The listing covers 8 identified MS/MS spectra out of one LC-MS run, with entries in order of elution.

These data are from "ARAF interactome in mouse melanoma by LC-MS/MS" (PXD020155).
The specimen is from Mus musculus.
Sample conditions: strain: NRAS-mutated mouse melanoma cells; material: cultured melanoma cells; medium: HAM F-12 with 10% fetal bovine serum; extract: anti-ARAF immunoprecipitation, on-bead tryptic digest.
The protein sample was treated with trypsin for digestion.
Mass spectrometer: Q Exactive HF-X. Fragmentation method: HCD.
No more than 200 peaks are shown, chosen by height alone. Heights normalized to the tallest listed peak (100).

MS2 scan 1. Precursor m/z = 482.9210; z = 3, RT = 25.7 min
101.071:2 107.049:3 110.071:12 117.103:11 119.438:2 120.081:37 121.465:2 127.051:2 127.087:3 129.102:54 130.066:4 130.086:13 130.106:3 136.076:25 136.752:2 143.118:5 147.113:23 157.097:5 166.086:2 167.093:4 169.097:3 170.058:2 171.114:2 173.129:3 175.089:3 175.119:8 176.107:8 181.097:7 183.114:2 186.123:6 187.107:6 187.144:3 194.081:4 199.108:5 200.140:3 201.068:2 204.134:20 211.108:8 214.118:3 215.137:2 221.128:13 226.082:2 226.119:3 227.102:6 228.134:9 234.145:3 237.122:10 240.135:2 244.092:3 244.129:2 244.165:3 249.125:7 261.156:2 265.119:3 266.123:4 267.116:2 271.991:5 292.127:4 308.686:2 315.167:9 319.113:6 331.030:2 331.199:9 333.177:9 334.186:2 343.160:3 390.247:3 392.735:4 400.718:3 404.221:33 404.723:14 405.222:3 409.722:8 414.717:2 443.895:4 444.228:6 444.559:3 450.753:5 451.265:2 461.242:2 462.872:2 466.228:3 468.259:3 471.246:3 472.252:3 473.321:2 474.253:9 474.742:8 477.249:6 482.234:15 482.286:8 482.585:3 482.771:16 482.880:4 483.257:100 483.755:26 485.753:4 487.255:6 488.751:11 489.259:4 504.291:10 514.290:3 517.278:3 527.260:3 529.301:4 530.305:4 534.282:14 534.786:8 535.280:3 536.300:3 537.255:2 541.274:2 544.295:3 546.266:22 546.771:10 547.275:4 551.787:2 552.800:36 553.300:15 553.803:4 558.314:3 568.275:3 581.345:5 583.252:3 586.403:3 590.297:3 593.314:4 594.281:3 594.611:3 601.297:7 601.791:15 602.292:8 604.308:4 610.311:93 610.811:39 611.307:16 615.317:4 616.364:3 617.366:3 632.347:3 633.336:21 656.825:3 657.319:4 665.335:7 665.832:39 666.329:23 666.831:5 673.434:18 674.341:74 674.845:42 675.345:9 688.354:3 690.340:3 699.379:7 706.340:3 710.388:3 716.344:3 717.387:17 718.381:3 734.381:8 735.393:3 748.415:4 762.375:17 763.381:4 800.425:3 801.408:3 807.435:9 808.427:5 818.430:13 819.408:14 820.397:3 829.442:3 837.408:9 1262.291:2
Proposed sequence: VQDAREMLNSRK 0.99
Peaks accounted for: y10²⁺ (610.311) | y11²⁺ (674.341) | y1-H2O (129.102) | y11²⁺ M+1 (674.845) | y10²⁺ M+1 (610.811) | y11-NH3²⁺ (665.832) | y9²⁺ (552.800) | y1 (147.113) | y11-NH3²⁺ M+1 (666.329) | y10²⁺ M+2 (611.307) | y9²⁺ M+1 (553.300) | y10-NH3²⁺ (601.791) | y1-NH3 (130.086) | y4 (504.291) | y11²⁺ M+2 (675.345) | b2 (228.134) | a3 (315.167) | b2-NH3 (211.108) | y10-NH3²⁺ M+1 (602.292) | y11-H2O²⁺ (665.335) | y10-H2O²⁺ (601.297) | precursor-NH3³⁺ (477.249) | y4-NH3 (487.255) | y11-NH3²⁺ M+2 (666.831) | y9²⁺ M+2 (553.803) | y6 (748.415) | y1-H2O M+1 (130.106) | y5 (617.366) | b3 (343.160) | y9-NH3²⁺ (544.295) | y3 (390.247) | y8²⁺ (517.278) | a2 (200.140) | immonium Q (101.071)

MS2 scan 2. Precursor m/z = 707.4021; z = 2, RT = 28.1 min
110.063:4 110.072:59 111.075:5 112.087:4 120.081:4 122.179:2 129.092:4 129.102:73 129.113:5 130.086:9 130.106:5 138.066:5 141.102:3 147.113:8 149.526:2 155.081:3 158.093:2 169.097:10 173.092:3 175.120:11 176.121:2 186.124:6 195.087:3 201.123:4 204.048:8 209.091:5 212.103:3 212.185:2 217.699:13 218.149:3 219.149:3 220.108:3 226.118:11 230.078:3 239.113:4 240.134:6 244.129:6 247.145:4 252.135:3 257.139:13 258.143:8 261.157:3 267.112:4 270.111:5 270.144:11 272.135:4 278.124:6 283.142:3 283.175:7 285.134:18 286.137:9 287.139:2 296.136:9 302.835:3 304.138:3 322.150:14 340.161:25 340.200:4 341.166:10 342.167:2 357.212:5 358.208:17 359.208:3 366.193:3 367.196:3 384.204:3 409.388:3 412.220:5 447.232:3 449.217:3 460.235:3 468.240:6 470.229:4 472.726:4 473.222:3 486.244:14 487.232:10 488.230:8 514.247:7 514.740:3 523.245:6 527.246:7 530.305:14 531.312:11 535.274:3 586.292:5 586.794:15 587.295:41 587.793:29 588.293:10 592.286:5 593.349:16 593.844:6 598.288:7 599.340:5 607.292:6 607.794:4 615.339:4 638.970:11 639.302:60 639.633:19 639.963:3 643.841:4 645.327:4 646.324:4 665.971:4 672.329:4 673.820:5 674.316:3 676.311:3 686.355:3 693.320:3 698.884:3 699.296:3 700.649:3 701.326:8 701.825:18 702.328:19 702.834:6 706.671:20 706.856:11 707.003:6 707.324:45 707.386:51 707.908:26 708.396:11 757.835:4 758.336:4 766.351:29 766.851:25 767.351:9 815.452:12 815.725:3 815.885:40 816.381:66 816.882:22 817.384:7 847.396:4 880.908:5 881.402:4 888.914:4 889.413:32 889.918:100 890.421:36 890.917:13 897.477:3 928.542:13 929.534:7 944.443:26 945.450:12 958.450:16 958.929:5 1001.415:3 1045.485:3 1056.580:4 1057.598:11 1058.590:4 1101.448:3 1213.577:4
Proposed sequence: LDKELSIEKPNK 0.90
Peaks accounted for: y1-H2O (129.102) | y3 (358.208) | y10²⁺ (593.349) | y8 (928.542) | y7 (815.452) | y9 (1057.598) | y1-NH3 (130.086) | y1 (147.113) | y2-NH3 (244.129) | b4-H2O (468.240) | y1-H2O M+1 (130.106) | b5 (599.340) | b3 (357.212) | a2 (201.123) | y5 (615.339) | b9 (1056.580) | y3-H2O (340.200) | precursor-NH3²⁺ (698.884) | y2 (261.157)

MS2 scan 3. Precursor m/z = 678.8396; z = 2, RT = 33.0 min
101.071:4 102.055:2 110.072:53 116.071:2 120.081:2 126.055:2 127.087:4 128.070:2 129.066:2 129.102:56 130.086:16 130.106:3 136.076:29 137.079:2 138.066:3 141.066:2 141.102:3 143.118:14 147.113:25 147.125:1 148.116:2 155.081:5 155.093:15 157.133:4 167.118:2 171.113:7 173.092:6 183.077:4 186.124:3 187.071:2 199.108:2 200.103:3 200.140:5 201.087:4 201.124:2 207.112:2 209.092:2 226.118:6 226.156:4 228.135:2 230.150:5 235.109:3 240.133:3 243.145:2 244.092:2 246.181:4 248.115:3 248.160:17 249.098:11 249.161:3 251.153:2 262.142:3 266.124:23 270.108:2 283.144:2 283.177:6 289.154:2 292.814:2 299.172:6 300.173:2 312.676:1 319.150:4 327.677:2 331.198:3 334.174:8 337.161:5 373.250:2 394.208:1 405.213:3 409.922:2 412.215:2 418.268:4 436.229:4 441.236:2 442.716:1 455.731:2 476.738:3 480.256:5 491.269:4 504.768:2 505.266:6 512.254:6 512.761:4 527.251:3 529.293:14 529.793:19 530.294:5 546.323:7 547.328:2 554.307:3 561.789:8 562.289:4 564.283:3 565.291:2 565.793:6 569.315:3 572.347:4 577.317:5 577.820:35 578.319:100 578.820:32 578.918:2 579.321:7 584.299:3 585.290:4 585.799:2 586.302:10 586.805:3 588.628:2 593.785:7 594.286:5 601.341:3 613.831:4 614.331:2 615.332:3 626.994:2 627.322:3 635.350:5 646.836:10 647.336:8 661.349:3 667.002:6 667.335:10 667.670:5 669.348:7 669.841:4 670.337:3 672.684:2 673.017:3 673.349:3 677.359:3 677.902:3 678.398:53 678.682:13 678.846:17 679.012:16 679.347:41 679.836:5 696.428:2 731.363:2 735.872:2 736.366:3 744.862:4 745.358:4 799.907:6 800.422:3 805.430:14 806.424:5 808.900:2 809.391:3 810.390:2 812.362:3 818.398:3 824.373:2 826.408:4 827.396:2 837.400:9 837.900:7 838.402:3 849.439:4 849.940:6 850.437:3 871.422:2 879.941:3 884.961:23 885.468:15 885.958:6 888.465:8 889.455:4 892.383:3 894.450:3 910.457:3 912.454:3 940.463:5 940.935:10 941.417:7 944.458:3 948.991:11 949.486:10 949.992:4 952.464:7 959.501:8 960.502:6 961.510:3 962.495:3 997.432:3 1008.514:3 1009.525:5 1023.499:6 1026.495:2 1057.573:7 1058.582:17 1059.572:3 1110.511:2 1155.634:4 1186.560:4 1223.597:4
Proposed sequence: GIYAM[+15.9949]GFNRPSK 0.99
Peaks accounted for: y1-H2O (129.102) | immonium Y (136.076) | y1 (147.113) | y1-NH3 (130.086) | y7 (805.430) | a2 (143.118) | precursor-CH4SO²⁺ (646.836) | precursor-CH4SO²⁺ M+1 (647.336) | b3 (334.174) | y10-CH4SO²⁺ (561.789) | y9-CH4SO (959.501) | y8-CH4SO (888.465) | b2 (171.113) | y8 (952.464) | y10²⁺ (593.785) | y9-CH4SO M+1 (960.502) | y9²⁺ (512.254) | y9 (1023.499) | y9-CH4SO²⁺ (480.256) | y10²⁺ M+1 (594.286) | y10 (1186.560) | precursor-H2O²⁺ (669.841) | y10-CH4SO²⁺ M+1 (562.289) | y3 (331.198) | precursor-H2O²⁺ M+1 (670.337) | y1-H2O M+1 (130.106) | b4 (405.213) | y9-CH4SO M+2 (961.510) | y8²⁺ (476.738) | y5 (601.341) | y1 M+1 (148.116) | immonium F (120.081) | immonium Y M+1 (137.079) | y7-H2O²⁺ (394.208)

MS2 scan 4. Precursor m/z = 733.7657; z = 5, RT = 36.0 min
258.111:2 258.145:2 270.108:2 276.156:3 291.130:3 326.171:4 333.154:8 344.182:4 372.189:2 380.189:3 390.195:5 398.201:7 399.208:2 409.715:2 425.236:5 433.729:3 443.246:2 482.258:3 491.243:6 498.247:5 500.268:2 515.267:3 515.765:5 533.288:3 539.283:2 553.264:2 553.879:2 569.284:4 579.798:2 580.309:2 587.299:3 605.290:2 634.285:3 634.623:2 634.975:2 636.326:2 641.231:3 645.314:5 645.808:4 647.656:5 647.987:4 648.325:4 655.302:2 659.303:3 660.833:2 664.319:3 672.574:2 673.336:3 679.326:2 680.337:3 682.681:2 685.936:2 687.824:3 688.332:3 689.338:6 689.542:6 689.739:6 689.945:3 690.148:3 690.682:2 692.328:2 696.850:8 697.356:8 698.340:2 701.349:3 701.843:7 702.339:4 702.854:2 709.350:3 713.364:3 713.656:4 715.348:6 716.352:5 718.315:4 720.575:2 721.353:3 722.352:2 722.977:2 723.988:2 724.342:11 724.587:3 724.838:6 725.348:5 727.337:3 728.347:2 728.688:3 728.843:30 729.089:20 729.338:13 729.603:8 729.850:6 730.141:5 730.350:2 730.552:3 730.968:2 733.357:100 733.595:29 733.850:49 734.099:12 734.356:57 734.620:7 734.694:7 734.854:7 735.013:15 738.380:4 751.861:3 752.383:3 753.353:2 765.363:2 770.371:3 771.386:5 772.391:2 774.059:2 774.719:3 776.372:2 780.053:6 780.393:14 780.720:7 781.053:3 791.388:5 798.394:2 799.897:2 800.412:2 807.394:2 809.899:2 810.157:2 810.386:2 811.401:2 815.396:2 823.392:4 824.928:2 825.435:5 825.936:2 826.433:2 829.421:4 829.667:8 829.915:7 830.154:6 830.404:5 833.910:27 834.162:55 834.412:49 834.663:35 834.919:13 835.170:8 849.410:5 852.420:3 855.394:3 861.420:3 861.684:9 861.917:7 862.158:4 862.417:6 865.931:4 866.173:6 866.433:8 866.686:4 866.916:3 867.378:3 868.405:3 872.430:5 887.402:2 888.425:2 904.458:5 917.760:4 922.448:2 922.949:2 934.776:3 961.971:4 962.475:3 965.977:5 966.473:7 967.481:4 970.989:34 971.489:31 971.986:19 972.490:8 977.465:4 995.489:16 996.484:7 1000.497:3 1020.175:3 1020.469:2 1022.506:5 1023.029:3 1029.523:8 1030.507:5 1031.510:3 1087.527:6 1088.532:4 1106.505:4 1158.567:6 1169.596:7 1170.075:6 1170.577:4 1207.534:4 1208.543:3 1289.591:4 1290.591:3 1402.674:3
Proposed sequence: GFQPSRPTAQQEPDGKPASSPVIMASQTTHKEEK 0.90
Peaks accounted for: y15-H2O²⁺ (834.412) | y18²⁺ (970.989) | y18²⁺ M+1 (971.489) | y18²⁺ M+2 (971.986) | y22³⁺ M+1 (780.393) | y15-H2O²⁺ M+1 (834.919) | b3 (333.154) | y18²⁺ M+3 (972.490) | y22²⁺ (1169.596) | internal PTAQ (398.201) | y12²⁺ (701.843) | y22³⁺ M+2 (780.720) | y9 (1087.527) | y10 (1158.567) | y22³⁺ (780.053) | y18³⁺ (647.656) | y11²⁺ (645.314) | y14-NH3²⁺ (791.388) | y7 (872.430) | y6 (771.386) | y18-H2O²⁺ (961.971) | y9 M+1 (1088.532) | y11 (1289.591) | y12²⁺ M+1 (702.339) | y18³⁺ M+2 (648.325) | y18³⁺ M+1 (647.987) | y22³⁺ M+3 (781.053) | y18-H2O²⁺ M+1 (962.475) | y11 M+1 (1290.591) | b14²⁺ (770.371) | y12 (1402.674) | y2 (276.156) | b12²⁺ (664.319) | y20³⁺ (709.350) | b7-H2O (752.383) | y8 (1000.497) | b6 (673.336) | y4 (533.288) | y17²⁺ (922.448) | y14²⁺ (799.897) | y17²⁺ M+1 (922.949) | internal PDG (270.108) | b12-H2O²⁺ (655.302) | y6 M+1 (772.391) | y33⁵⁺ (722.352) | internal PTAQ M+1 (399.208) | b7-NH3 (753.353) | y2-H2O (258.145)

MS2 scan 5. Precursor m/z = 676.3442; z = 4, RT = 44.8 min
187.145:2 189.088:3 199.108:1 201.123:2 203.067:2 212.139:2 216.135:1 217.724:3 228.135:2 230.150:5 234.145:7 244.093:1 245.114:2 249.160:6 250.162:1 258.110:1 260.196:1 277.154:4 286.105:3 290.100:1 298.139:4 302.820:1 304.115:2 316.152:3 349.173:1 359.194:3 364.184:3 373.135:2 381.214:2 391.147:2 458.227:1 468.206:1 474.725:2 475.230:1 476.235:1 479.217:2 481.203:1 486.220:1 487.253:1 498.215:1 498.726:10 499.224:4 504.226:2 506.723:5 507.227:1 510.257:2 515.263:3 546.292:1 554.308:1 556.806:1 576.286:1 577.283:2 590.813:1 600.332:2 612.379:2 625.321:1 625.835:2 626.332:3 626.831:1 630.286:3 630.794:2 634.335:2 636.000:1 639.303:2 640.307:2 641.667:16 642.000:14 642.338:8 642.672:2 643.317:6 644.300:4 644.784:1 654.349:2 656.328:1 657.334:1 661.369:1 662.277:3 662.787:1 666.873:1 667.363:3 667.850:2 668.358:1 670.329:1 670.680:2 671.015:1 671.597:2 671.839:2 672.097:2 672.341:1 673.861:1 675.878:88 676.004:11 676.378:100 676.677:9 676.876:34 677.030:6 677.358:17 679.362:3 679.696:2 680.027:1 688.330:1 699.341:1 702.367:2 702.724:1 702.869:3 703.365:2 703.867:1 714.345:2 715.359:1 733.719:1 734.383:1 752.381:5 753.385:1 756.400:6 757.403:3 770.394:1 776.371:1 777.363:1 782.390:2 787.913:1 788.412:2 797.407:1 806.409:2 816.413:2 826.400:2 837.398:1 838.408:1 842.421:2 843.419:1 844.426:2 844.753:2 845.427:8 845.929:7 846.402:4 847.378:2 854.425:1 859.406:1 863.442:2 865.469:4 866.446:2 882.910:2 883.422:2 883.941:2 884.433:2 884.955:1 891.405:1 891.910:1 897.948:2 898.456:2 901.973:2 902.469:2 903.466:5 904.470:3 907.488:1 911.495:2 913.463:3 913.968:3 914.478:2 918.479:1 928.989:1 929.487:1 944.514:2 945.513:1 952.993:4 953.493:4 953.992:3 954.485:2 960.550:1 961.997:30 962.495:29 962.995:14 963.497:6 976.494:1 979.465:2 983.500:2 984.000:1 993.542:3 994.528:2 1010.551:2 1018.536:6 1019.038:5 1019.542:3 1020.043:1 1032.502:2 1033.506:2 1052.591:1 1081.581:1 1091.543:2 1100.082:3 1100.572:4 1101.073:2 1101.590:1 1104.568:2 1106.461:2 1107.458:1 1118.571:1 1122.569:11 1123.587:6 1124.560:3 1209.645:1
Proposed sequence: TSDSLYLPTIERPHLHQHVEDSK 0.99
Peaks accounted for: y16²⁺ (961.997) | y16²⁺ M+1 (962.495) | y16³⁺ (641.667) | y16²⁺ M+2 (962.995) | y16³⁺ M+1 (642.000) | y16³⁺ M+2 (642.338) | y2 (234.145) | y17²⁺ (1018.536) | y16²⁺ M+3 (963.497) | y17²⁺ M+1 (1019.038) | y16-H2O²⁺ M+1 (953.493) | internal DSL-H2O (298.139) | y16-H2O²⁺ (952.993) | y18²⁺ (1100.082) | y15²⁺ (913.463) | b2 (189.088) | y15²⁺ M+1 (913.968) | y17²⁺ M+2 (1019.542) | y17³⁺ (679.362) | internal SLY (364.184) | b3-H2O (286.105) | internal DSL (316.152) | y16-H2O²⁺ M+2 (953.992) | b4-H2O (373.135) | y16³⁺ M+3 (642.672) | y13²⁺ (806.409) | b4 (391.147) | y15²⁺ M+2 (914.478) | b3 (304.115) | precursor-H2O⁴⁺ (671.839) | b5 (504.226) | y6 (714.345) | y5 (577.283) | y8 (979.465) | precursor-NH3⁴⁺ (672.097) | internal DSLY (479.217) | b19-NH3²⁺ (1104.568) | y17³⁺ M+1 (679.696) | b8-H2O (859.406) | y2-H2O (216.135) | y3 (349.173) | y17³⁺ M+2 (680.027) | y14-NH3²⁺ (854.425) | internal SDS (290.100) | b14-NH3²⁺ (797.407) | b5-H2O (486.220) | internal HVED (481.203) | y17²⁺ M+3 (1020.043) | y18³⁺ (733.719) | a5 (476.235)
Probably co-isolated: TKEQILEEFSK [z=2] - b2 (230.150) | b3 (359.194) | y3 (381.214) | b4 (487.253) | y4 (510.257) | b5 (600.332) | y5 (639.303) | y6 (752.381) | y7 (865.469) | b9 (1118.571) | y9 (1122.569)

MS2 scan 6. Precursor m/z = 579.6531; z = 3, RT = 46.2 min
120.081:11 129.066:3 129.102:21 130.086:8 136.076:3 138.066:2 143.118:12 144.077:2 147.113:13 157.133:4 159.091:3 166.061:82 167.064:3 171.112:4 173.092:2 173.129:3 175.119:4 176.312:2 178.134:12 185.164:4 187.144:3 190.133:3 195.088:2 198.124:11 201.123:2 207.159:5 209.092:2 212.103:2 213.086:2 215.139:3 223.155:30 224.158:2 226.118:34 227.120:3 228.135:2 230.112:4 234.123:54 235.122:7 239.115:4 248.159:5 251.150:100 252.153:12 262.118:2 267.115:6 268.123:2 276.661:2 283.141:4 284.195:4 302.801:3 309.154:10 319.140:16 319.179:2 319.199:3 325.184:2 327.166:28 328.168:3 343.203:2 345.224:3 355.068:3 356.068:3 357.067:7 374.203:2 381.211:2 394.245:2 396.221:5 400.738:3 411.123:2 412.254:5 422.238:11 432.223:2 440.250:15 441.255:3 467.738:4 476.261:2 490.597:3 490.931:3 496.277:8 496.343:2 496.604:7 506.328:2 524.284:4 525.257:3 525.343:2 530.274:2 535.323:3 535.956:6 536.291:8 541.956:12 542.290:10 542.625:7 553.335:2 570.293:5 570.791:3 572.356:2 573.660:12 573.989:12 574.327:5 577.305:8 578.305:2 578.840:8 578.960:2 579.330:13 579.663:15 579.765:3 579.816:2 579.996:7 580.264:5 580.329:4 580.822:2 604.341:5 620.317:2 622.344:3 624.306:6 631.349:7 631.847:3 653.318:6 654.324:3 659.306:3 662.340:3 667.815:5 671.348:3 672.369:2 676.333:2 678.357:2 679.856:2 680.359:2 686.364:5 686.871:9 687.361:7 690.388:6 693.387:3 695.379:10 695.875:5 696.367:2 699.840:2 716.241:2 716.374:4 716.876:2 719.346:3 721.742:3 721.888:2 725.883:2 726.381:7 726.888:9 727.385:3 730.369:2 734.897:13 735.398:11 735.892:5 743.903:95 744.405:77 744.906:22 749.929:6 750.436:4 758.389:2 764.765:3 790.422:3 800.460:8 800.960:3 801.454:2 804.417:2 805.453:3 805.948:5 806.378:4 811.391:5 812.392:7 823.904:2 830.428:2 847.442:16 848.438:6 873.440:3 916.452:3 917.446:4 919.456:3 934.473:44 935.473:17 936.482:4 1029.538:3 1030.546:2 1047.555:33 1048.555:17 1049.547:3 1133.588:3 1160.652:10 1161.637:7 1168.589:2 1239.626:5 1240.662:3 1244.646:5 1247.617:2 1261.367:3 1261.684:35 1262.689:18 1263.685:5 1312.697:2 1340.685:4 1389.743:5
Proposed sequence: IHPQTIISGWREATK 0.99
Peaks accounted for: b2 (251.150) | y13²⁺ (743.903) | y13²⁺ M+1 (744.405) | y8 (934.473) | y11 (1261.684) | internal PQ (226.118) | y9 (1047.555) | a2 (223.155) | internal PQT (327.166) | y13²⁺ M+2 (744.906) | y1-H2O (129.102) | y11 M+1 (1262.689) | y9 M+1 (1048.555) | y8 M+1 (935.473) | y7 (847.442) | internal PQTI (440.250) | y13-H2O²⁺ (734.897) | y1 (147.113) | y14³⁺ (541.956) | precursor-H2O³⁺ M+1 (573.989) | precursor-H2O³⁺ (573.660) | b2 M+1 (252.153) | y13-H2O²⁺ M+1 (735.398) | internal PQ-CO (198.124) | y14³⁺ M+1 (542.290) | y10 (1160.652) | y12²⁺ (695.379) | internal PQT-H2O (309.154) | y12-NH3²⁺ (686.871) | b5 (577.305) | y1-NH3 (130.086) | y11²⁺ (631.349) | y14³⁺ M+2 (542.625) | b6 (690.388) | y7 M+1 (848.438) | y2 (248.159) | y12 (1389.743) | precursor-H2O³⁺ M+2 (574.327) | y12-H2O²⁺ (686.364) | y11 M+2 (1263.685) | y5 (604.341) | y11-NH3 (1244.646) | y12²⁺ M+1 (695.875) | y9²⁺ (524.284) | y8²⁺ (467.738) | y8 M+2 (936.482) | y8-NH3 (917.446) | internal QT (230.112) | y9-H2O (1029.538) | y8-H2O (916.452) | immonium W (159.091) | y6 (790.422) | y11-H2O²⁺ (622.344) | internal PQ M+1 (227.120) | y11²⁺ M+1 (631.847) | y3 (319.199) | internal PQT M+1 (328.168) | internal TI (215.139) | internal TI-CO (187.144) | internal PQTI M+1 (441.255) | internal IS-CO (173.129) | b10 (1133.588) | y9-H2O M+1 (1030.546) | y7-NH3 (830.428) | b5 M+1 (578.305) | b6-H2O (672.369) | internal PQTII (553.335) | a2 M+1 (224.158) | internal AT (173.092) | internal IS (201.123) | b4 (476.261) | internal QT-H2O (212.103)

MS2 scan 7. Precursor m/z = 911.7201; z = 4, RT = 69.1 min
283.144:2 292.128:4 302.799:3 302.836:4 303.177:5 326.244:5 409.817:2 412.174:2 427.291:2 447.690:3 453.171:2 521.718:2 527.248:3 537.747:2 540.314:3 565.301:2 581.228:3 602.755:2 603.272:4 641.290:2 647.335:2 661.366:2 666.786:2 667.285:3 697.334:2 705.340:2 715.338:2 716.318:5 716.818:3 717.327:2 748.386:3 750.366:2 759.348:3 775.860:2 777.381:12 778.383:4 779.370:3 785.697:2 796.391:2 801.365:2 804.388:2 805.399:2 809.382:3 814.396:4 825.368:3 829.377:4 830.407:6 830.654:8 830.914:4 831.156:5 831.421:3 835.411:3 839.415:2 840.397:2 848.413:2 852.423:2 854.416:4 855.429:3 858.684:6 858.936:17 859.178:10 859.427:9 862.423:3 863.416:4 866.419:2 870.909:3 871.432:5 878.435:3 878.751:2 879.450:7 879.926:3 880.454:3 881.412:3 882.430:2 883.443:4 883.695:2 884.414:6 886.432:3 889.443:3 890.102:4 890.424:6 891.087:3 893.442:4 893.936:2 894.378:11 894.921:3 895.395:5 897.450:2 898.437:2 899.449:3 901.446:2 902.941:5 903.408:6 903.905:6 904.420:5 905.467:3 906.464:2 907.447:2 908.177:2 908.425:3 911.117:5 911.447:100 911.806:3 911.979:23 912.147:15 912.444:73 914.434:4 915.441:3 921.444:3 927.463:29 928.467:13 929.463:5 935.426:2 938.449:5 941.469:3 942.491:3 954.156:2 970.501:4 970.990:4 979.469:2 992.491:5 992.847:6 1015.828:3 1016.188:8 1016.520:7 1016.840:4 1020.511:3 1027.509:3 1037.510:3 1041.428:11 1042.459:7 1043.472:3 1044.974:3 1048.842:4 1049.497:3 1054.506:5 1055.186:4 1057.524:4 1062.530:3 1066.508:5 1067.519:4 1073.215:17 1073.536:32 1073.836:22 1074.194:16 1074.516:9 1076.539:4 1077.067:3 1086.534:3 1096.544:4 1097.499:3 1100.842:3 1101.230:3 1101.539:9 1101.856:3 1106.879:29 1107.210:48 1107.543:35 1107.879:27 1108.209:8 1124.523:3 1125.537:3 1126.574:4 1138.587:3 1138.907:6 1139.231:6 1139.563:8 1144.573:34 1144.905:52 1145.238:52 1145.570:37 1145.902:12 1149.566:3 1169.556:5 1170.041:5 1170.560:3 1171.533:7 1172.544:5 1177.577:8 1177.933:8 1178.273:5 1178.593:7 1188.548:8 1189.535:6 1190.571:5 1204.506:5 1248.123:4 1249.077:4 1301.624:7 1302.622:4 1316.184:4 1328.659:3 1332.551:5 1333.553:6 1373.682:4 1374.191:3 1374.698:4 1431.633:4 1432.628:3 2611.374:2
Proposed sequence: IVITGDADIDHDQVLVQAIKEAKEQHPDMSVTK 0.90
Peaks accounted for: y31³⁺ M+1 (1144.905) | y31³⁺ M+2 (1145.238) | y30³⁺ M+1 (1107.210) | y31³⁺ M+3 (1145.570) | y30³⁺ M+2 (1107.543) | y31³⁺ (1144.573) | y30³⁺ (1106.879) | y30³⁺ M+3 (1107.879) | y31⁴⁺ M+1 (858.936) | y29³⁺ (1073.215) | y7 (777.381) | y32³⁺ (1177.577) | y30⁴⁺ M+1 (830.654) | y10 (1171.533) | y31⁴⁺ (858.684) | y30⁴⁺ (830.407) | y10 M+1 (1172.544) | b3 (326.244) | y32⁴⁺ (883.443) | y17²⁺ (970.501) | y14²⁺ (814.396) | y23²⁺ (1316.184) | y24²⁺ (1373.682) | y24²⁺ M+2 (1374.698) | y8 (914.434) | y7 M+1 (778.383) | y24²⁺ M+1 (1374.191) | y15-NH3²⁺ (862.423) | y27³⁺ (1015.828) | y8 M+1 (915.441) | b4 (427.291) | y5 (565.301) | y32⁴⁺ M+1 (883.695) | precursor-NH3⁴⁺ (907.447) | y16-H2O²⁺ (897.450) | y13²⁺ (750.366) | y17³⁺ (647.335) | b13²⁺ (697.334)

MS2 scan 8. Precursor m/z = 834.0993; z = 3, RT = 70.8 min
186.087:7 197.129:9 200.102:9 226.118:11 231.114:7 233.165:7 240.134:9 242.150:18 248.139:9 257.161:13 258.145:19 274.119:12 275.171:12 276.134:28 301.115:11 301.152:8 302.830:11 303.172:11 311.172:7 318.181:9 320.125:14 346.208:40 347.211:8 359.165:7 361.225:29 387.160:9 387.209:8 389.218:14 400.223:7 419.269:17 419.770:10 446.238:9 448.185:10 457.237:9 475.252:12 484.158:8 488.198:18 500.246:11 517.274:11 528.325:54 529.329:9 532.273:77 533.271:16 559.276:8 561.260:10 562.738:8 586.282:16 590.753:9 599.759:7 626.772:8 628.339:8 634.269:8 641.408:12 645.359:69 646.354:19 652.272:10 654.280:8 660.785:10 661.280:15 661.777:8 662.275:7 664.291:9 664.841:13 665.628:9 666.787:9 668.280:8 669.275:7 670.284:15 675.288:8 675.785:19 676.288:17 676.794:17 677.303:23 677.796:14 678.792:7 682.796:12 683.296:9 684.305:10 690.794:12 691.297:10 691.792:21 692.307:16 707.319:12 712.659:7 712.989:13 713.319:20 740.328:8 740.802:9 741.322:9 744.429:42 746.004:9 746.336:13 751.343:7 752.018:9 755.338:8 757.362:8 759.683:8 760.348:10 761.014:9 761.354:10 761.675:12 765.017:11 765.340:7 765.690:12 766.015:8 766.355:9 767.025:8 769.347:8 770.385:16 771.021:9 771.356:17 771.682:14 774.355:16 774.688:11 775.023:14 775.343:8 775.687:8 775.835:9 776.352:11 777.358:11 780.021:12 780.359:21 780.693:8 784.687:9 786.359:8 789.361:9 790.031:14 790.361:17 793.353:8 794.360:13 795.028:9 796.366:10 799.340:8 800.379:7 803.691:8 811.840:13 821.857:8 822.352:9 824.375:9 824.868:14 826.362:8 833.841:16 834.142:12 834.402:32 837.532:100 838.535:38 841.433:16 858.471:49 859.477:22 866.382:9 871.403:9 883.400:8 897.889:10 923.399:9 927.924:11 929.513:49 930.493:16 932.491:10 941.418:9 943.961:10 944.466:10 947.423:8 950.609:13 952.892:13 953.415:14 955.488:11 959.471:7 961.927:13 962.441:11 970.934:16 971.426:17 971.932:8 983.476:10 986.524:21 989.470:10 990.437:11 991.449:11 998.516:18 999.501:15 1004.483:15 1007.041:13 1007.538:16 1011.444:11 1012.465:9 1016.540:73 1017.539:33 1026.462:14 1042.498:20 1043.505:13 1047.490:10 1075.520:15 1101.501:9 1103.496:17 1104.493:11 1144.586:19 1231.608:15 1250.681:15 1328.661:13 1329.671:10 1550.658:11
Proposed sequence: DEKDPQYNLFGQDLPVIPQRK 0.90
Peaks accounted for: y7 (837.532) | y4 (528.325) | y7 M+1 (838.535) | b6 (713.319) | y17-NH3²⁺ (998.516) | b4 (488.198) | y7²⁺ (419.269) | b9 (1103.496) | y17²⁺ M+1 (1007.538) | y17²⁺ (1007.041) | y8 (950.609) | y5 (641.408) | b13 (1550.658) | b9 M+1 (1104.493) | y7²⁺ M+1 (419.770) | b13²⁺ (775.835) | y4 M+1 (529.329)